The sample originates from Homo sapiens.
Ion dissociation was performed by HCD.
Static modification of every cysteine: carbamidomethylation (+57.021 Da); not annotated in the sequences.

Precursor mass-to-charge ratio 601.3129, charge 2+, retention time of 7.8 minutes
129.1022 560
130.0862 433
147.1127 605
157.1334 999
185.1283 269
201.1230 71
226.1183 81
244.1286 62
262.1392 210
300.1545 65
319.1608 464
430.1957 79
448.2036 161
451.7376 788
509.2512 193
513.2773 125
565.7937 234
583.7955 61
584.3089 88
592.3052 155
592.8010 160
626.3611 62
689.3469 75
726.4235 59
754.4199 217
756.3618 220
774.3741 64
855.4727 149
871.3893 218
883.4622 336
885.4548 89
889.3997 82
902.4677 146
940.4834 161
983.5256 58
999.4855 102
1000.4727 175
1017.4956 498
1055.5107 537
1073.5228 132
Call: ALDGRLQEGDK 99%
PTMs: none
Elemental formula: C49H84N16O19
Calculated monoisotopic mass: 1200.6099 Da
Bond coverage: 9 of 10
Protein match: Synaptojanin-2-binding protein (SYNJ2BP, P57105)
Precursor neutral mass: 1200.611 Da
Peak identities: 129.1022 -> y1-H2O | 130.0862 -> y1-NH3 | 147.1127 -> y1 | 157.1334 -> a2 | 185.1283 -> b2 | 244.1286 -> y2-H2O | 262.1392 -> y2 | 300.1545 -> b3 | 319.1608 -> y3 | 430.1957 -> y4-H2O | 448.2036 -> y4 | 451.7376 -> y8++ | 509.2512 -> y9++ | 513.2773 -> b5 | 565.7937 -> y10++ | 592.3052 -> precursor-H2O++ | 592.8010 -> precursor-NH3++ | 626.3611 -> b6 | 689.3469 -> y6 | 726.4235 -> a7 | 754.4199 -> b7 | 855.4727 -> a8 | 883.4622 -> b8 | 902.4677 -> y8 | 940.4834 -> b9 | 999.4855 -> y9-H2O | 1000.4727 -> y9-NH3 | 1017.4956 -> y9 | 1055.5107 -> b10